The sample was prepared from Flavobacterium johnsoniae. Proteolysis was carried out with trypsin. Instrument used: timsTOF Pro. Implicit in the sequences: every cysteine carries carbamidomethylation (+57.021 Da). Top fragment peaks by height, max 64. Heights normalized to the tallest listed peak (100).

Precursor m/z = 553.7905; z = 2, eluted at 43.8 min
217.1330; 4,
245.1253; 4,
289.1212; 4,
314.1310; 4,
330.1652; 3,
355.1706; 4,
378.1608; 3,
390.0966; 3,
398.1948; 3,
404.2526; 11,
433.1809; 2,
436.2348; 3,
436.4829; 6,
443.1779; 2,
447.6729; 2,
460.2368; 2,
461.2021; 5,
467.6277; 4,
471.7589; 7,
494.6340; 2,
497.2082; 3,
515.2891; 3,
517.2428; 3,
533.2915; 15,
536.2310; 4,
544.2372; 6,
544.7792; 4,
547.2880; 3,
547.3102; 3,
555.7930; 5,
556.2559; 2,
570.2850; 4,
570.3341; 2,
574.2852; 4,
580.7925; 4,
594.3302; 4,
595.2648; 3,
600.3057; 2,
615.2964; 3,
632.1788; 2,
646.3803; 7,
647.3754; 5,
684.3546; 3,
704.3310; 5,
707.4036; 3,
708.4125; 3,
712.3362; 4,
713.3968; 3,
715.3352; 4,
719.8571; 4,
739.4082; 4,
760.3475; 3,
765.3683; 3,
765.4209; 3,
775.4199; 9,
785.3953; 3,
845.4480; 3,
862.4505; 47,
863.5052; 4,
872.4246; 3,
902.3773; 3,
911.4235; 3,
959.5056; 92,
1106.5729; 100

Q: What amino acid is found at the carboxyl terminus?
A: K = lysine.

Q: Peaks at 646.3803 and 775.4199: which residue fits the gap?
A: The distance between the peaks is 129.0396, which fits the residue mass of glutamate (E), 129.0426.

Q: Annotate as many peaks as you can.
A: 404.2526 = y4, 533.2915 = y5, 646.3803 = y6, 775.4199 = y7, 862.4505 = y8, 959.5056 = y9, 245.1253 = b2, 461.2021 = b4, 574.2852 = b5, 760.3475 = b7, 515.2891 = y5-18, 217.1330 = a2, 544.7792 = prec-18^2+, 1106.5729 = prec, 330.1652 = int(SEI)

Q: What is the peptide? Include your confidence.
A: FPSEIEGVTK
Confidence: 99%

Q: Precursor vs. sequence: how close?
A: Error +0.8 ppm vs. calculated m/z 553.7900.

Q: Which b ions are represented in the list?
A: b2, b4, b5 and b7.

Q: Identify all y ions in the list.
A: y4, y5, y6, y7, y8 and y9.